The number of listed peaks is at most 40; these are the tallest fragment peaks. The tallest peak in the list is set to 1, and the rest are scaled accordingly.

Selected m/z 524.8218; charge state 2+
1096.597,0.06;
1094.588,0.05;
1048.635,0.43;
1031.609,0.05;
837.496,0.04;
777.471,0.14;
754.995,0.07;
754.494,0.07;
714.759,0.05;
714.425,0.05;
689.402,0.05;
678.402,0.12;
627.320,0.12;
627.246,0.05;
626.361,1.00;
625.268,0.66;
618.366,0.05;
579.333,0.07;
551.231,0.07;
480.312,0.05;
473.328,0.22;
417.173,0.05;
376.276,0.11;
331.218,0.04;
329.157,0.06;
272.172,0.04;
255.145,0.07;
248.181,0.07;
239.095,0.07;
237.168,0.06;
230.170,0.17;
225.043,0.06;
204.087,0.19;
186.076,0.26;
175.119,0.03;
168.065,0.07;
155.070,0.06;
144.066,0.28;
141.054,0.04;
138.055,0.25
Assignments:
- 175.119: y1
- 230.170: intact tag
- 255.145: y2-NH3
- 272.172: y2
- 331.218: b1
- 579.333: b3
- 678.402: b4
- 777.471: b5
- 1048.635: prec
Suggested sequence: [TMT6plex]-TFTVVPR (0.90)
Modified residues: a TMT 6/10/11-plex tag on the N-terminus | Chemical formula: C46[13C]4H82N11[15N]O12 | Precursor mass error: +1.0 ppm | Explained intensity: 20% | Bond coverage: 5 of 6 | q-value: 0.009 | Source protein: TM2 domain-containing protein 3 (TM2D3, Q9BRN9) | Protein's organism: Homo sapiens | Order not fixed by the main ion series: F2-T3

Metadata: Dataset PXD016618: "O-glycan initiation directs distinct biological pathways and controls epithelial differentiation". organism=Homo sapiens. Recorded for this sample: run type: fraction series; strain: HaCaT; material: keratinocyte cell line; extract: Jacalin lectin enriched desialylated O-glycopeptides; method: TMT10plex, Orbitrap Fusion, HCD/ETD; mixed conditions: wild type, GALNT1 knockout, GALNT2 knockout, GALNT3 knockout (three clones each); fraction: high pH fraction 8. The peptides result from digestion with trypsin.